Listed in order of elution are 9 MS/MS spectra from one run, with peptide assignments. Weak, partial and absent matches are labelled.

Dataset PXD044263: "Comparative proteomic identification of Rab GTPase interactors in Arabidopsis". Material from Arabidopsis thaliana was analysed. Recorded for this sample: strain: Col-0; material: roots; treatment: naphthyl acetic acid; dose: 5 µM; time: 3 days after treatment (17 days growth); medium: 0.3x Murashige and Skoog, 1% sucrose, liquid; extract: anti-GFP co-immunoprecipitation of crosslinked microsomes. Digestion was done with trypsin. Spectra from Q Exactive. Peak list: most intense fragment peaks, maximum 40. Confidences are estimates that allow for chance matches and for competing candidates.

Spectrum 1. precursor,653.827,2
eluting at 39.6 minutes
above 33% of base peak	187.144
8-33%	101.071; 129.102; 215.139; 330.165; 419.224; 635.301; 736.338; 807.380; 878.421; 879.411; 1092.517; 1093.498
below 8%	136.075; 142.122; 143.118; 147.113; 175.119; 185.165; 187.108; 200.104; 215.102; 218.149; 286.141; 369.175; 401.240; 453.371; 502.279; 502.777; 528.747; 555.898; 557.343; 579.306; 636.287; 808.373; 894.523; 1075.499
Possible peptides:
* TIDVAATSESNAK - 0.99
Mods: none | Elemental formula: C53H91N15O23 | Calculated monoisotopic mass: 1305.6412 Da | Backbone bonds with an ion: 9 of 12 | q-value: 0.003
Matched peaks: a2 (187.144) | b3 (330.165) | b2 (215.139) | y11 (1092.517) | y9 (878.421) | y1-H2O (129.102) | y7 (736.338) | y4 (419.224) | y8 (807.380) | y6 (635.301) | DV-CO internal (187.108) | y2 (218.149) | DV internal (215.102) | y1 (147.113) | DVA internal (286.141)

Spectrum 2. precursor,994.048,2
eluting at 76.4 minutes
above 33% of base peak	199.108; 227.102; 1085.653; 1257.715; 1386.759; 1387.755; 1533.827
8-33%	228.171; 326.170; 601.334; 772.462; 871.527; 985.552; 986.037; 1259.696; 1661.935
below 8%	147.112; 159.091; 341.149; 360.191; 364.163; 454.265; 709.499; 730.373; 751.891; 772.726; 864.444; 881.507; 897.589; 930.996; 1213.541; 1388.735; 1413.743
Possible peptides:
* (+26)-AEVKFEGDTLVNRIELK - 0.85
Mods: an acetaldehyde adduct on the N-terminus | Calculated monoisotopic mass: 1986.0786 Da | Backbone bonds with an ion: 10 of 16 | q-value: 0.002
Matched peaks: b2 (227.102) | y13 (1533.827) | y11 (1257.715) | y12 iso1 (1387.755) | y12 (1386.759) | y9 (1085.653) | a2 (199.108) | b5 (601.334) | VK internal (228.171) | b3 (326.170) | y14 (1661.935) | y7 (871.527) | y6 (772.462) | b15++ (864.444) | b6 (730.373) | b4 (454.265) | y1 (147.112)

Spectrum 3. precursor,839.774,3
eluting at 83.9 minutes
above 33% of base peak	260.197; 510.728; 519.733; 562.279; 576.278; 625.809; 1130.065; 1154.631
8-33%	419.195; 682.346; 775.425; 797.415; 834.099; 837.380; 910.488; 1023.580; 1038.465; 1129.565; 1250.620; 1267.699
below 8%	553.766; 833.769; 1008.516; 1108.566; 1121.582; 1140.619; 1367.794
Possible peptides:
* ELRDHADSNIVIMLIGNKTDLK with a sodium ion in place of a proton (+21.982 Da); the site is not settled - 0.40
Matched peaks: b9++ (519.733) | b10++ (576.278) | b20++ iso1 (1130.065) | b9-H2O++ (510.728) | y2 (260.197) | b11++ (625.809) | y10 (1154.631) | b20++ (1129.565) | y11 (1267.699) | b9 (1038.465) | y9 (1023.580) | y7 (797.415) | b7 (837.380) | y8 (910.488) | b11 (1250.620) | b7++ (419.195) | p-NH3+++ (834.099) | b12++ (682.346) | p-H2O+++ (833.769)

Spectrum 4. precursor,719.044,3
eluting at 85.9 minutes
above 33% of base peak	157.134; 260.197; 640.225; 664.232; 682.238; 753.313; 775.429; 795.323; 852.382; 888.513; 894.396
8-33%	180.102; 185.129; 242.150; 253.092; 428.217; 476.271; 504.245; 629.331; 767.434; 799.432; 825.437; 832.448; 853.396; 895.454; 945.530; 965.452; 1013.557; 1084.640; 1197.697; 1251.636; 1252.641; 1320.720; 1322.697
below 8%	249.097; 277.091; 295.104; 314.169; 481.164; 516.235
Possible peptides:
* (ac)-DHADSNIVIM(ox)LIGNKTDLK - 0.90
Mods: acetylation on the N-terminus and oxidation on M10 | Elemental formula: C92H155N25O32S | Calculated monoisotopic mass: 2154.0991 Da | Backbone bonds with an ion: 10 of 18 | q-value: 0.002
Matched peaks: b7 (795.323) | y7 (775.429) | b6 (682.238) | y2 (260.197) | b8 (894.396) | b6-H2O (664.232) | y8 (888.513) | y10-CH4SO (1084.640) | y4 (476.271) | b9++ (504.245) | b2-H2O (277.091) | b4 (481.164) | b2 (295.104)

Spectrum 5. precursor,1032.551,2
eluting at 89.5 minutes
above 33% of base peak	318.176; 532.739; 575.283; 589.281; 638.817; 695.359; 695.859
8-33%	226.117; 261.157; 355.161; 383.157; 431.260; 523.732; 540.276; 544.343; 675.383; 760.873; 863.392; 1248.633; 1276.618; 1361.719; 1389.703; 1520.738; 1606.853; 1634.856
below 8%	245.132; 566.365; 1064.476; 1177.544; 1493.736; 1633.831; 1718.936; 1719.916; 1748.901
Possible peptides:
* (+26)-ELRDHADSNIVIMLIGNK - 0.45
Matched peaks: b11++ (638.817) | b10++ (589.281) | b9++ (532.739) | b12++ iso1 (695.859) | b12++ (695.359) | y3 (318.176) | b7 (863.392) | y4 (431.260) | b12 (1389.703) | y6 (675.383) | b11 (1276.618) | b13++ (760.873) | b13 (1520.738) | b4 (540.276) | a12 (1361.719) | a11 (1248.633) | b9-H2O++ (523.732) | y2 (261.157) | y5 (544.343) | IM internal (245.132) | b10 (1177.544) | b9 (1064.476) | b14 (1633.831)

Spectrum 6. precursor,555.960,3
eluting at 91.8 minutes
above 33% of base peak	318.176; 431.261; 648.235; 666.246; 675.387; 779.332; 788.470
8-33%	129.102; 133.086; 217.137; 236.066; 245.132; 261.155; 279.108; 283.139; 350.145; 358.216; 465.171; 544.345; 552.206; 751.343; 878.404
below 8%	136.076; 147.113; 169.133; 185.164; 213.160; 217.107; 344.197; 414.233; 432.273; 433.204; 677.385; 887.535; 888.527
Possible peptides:
* (+26)-DHADSNIVIMLIGNK - 0.90
Mods: an acetaldehyde adduct on the N-terminus | Calculated monoisotopic mass: 1664.8556 Da | Backbone bonds with an ion: 13 of 14 | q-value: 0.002
Matched peaks: b6 (666.246) | b7 (779.332) | y7 (788.470) | y4 (431.261) | b6-H2O (648.235) | y3 (318.176) | y6 (675.387) | y5 (544.345) | y1-H2O (129.102) | IM internal (245.132) | b5 (552.206) | b8 (878.404) | IM-CO internal (217.137) | b2 (279.108) | b4 (465.171) | IML internal (358.216) | b3 (350.145) | y2 (261.155) | IV-CO internal (185.164) | IV internal (213.160) | y1 (147.113) | y4-NH3 (414.233) | y8 (887.535) | VIM internal (344.197)

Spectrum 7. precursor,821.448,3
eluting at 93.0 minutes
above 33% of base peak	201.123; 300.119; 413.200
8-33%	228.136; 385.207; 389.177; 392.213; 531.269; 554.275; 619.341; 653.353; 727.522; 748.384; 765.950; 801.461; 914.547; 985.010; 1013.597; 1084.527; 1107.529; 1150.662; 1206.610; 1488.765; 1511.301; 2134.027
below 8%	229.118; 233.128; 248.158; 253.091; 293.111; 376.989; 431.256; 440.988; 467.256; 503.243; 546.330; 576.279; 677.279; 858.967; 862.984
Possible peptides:
* (+26)-TGDLYVADAPLGLHVISPAGGLATK - 0.40
Matched peaks: b3 (300.119) | b4 (413.200) | a4 (385.207) | y12 (1150.662) | y16++ (765.950) | y11 (1013.597) | y9 (801.461) | GGL internal (228.136) | y10 (914.547) | y6 (546.330) | y2 (248.158)

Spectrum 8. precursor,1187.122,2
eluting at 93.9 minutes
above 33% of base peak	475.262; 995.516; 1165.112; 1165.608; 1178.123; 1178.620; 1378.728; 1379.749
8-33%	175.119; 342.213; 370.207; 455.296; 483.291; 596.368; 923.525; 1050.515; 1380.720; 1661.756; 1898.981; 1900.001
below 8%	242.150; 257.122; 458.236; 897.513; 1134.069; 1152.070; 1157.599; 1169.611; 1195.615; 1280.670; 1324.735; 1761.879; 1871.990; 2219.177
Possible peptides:
* GALGALLVYDVTKPTTFENVSR with a sodium ion in place of a proton (+21.982 Da) (unlocalised) - 0.40
Matched peaks: b10 (995.516) | y10 (1178.620) | y12 (1378.728) | y4 (475.262) | p-H2O++ (1178.123) | y1 (175.119) | b6 (483.291) | y9 (1050.515) | b5 (370.207) | a5 (342.213) | a6 (455.296) | y14-NH3 (1661.756) | b7 (596.368) | b18 (1898.981) | y4-NH3 (458.236) | b12 (1195.615) | b3 (242.150)

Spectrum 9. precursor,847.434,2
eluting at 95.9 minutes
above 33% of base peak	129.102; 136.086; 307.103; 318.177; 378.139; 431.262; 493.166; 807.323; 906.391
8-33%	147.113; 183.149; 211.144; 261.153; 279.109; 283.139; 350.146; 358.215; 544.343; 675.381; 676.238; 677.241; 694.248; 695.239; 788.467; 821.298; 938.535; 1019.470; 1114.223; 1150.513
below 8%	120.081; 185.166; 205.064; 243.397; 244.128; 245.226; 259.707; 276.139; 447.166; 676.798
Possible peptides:
* (+26)-QHANPNMSIMLIGNK - 0.60
Matched peaks: y3 (318.177) | b8 (906.391) | y1-H2O (129.102) | y4 (431.262) | y6 (675.381) | b9 (1019.470) | y2 (261.153) | y5 (544.343) | b10 (1150.513) | y7 (788.467) | y1 (147.113) | IML internal (358.215) | ANP internal (283.139) | y2-NH3 (244.128)